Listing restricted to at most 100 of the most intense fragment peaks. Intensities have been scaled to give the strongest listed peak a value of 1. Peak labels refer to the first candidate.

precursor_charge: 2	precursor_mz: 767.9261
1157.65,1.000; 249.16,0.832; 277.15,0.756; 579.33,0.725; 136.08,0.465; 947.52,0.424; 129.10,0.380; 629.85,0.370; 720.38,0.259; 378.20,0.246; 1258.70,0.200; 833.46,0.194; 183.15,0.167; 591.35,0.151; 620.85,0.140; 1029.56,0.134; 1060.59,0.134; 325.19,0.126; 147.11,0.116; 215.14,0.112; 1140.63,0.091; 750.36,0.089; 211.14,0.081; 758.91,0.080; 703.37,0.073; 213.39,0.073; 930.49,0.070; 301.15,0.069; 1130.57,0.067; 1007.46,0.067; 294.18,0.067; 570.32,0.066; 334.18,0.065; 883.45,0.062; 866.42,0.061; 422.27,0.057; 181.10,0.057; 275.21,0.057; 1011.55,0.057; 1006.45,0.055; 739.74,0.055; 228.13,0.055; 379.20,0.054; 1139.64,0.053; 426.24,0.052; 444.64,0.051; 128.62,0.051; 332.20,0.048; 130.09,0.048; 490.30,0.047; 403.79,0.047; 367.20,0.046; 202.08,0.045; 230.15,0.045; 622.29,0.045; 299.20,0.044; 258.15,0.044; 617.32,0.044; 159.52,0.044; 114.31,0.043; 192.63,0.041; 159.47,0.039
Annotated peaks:
147.11 y1 +K
275.21 y2 +K
490.30 y4 +NT
591.35 y5 +T
720.38 y6 +E
833.46 y7 +I
947.52 y8 +N
1060.59 y9 +L
1157.65 y10 +P
579.33 y10++
1258.70 y11 +T
629.85 y11++
277.15 b2 +YL
378.20 b3 +T
129.10 y1-H2O
130.09 y1-NH3
703.37 y6-NH3
930.49 y8-NH3
1139.64 y10-H2O
1140.63 y10-NH3
620.85 y11-H2O++
570.32 b5-H2O
249.16 a2
758.91 precursor-H2O++
183.15 int PL-CO
211.14 int PL
215.14 int LT
228.13 int LN
230.15 int TK
325.19 int PLN
426.24 int TPLN
136.08 Y immonium
Peptide call: YLTPLNIETNTKK 99%
Modified residues: none | Chemical formula: C69H115N17O22 | Calculated mass: 1533.8403 Da | Mass error: -1.7 ppm | Share of listed intensity explained: 82% | Bonds covered: 10 of 12 | Order not shown by the fragments: Y1-L2, N10-T11

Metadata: Sample organism: Maribacter sp. MAR_2009_72. Sample details: strain: MAR_2009_72 (DSM 29384); material: cells; medium: HaHa_100V with 0.3 g/L casamino acids; treatment: galactose; dose: 2 g/L; time: harvest at OD600 0.25. Digestion: trypsin. MS/MS on Q Exactive HF, fragmentation by HCD.